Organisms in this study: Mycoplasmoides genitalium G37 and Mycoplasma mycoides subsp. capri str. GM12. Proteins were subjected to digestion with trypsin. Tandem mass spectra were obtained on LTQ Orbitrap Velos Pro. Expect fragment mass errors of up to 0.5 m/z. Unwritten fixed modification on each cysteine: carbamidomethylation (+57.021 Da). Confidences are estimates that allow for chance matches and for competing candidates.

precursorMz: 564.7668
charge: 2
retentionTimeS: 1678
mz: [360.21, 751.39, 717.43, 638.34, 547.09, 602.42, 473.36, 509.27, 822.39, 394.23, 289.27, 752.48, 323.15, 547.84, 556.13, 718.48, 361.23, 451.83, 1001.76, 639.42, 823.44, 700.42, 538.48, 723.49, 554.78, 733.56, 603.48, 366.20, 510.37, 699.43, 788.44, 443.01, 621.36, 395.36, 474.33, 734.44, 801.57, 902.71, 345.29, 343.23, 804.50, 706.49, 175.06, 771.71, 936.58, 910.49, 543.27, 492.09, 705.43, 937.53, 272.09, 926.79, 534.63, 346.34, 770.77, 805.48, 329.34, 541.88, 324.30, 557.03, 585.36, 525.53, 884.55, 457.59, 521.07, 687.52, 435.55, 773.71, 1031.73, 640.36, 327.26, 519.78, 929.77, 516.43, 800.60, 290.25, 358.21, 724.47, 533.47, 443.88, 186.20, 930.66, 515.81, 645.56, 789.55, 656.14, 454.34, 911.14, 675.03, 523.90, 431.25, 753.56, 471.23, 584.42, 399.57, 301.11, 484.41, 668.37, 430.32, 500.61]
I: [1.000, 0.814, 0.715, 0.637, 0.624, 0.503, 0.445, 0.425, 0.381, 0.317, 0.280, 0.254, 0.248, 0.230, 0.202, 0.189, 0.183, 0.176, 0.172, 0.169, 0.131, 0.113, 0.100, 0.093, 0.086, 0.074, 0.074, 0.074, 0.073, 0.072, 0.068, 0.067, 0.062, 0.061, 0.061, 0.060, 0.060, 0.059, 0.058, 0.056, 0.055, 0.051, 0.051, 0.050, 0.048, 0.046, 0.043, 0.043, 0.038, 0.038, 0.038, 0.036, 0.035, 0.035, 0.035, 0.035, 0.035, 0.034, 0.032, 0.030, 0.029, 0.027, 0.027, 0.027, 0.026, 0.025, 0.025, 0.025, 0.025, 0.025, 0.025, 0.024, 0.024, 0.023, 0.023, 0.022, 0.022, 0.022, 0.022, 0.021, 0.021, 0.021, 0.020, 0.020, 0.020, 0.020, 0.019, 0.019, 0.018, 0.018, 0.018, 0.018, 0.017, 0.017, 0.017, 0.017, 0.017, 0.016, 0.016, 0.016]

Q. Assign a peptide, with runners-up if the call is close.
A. EPNADEIANR [almost certain, 99%]

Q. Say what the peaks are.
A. 289.27 (y2), 323.15 (b3-H2O), 343.23 (y3-NH3), 360.21 (y3), 361.23 (y3 isotope), 394.23 (b4-H2O), 451.83 (y8 2+), 473.36 (y4), 474.33 (y4 isotope), 509.27 (b5-H2O), 556.13 (precursor-H2O 2+), 584.42 (y5-H2O), 585.36 (y5-NH3), 602.42 (y5), 603.48 (y5 isotope), 638.34 (b6-H2O), 639.42 (b6-H2O isotope), 699.43 (y6-H2O), 700.42 (y6-NH3), 717.43 (y6), 718.48 (y6 isotope), 751.39 (b7-H2O), 752.48 (b7-H2O isotope), 788.44 (y7), 789.55 (y7 isotope), 822.39 (b8-H2O), 884.55 (y8-H2O)

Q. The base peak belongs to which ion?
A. mz=360.21; ion=y3; description=the last 3 residues (ANR), charge 1+

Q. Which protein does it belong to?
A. RNA polymerase sigma factor (TS59_0515, A0AAE2EHJ8, Mycoplasma mycoides), residues 309 to 318.

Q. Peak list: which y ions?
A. y2, y3, y4, y5, y6, y7 and y8.